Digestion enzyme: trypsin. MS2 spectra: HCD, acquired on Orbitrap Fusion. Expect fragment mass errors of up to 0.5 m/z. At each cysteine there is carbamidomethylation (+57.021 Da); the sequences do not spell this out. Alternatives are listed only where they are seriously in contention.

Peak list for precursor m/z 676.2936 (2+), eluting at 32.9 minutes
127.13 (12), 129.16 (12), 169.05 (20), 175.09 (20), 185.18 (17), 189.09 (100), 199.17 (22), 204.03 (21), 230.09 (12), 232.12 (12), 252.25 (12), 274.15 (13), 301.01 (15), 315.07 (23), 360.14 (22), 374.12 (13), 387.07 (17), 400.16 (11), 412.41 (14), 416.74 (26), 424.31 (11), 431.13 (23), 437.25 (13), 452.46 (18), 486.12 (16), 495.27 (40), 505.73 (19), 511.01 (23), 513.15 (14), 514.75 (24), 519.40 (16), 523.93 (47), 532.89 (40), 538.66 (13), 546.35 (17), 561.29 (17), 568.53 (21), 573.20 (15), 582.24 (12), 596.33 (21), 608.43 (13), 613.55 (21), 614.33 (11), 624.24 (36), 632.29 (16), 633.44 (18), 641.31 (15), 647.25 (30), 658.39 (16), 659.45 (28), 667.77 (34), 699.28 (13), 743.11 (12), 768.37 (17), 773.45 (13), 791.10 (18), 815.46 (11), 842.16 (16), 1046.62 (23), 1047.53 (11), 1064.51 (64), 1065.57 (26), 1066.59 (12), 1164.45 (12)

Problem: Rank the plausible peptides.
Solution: CAQADTSGSEGVVA (confidence 0.99)

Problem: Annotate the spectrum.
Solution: 189.09 is y2; 561.29 is y6; 232.12 is b2; 360.14 is b3; 431.13 is b4; 647.25 is b6; 1064.51 is b11; 204.03 is a2; 667.77 is precursor-H2O²⁺; 1065.57 is b11+i

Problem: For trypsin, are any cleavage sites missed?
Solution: Zero missed sites.

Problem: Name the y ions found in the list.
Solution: y2 and y6.

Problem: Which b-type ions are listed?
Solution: b2, b3, b4, b6 and b11.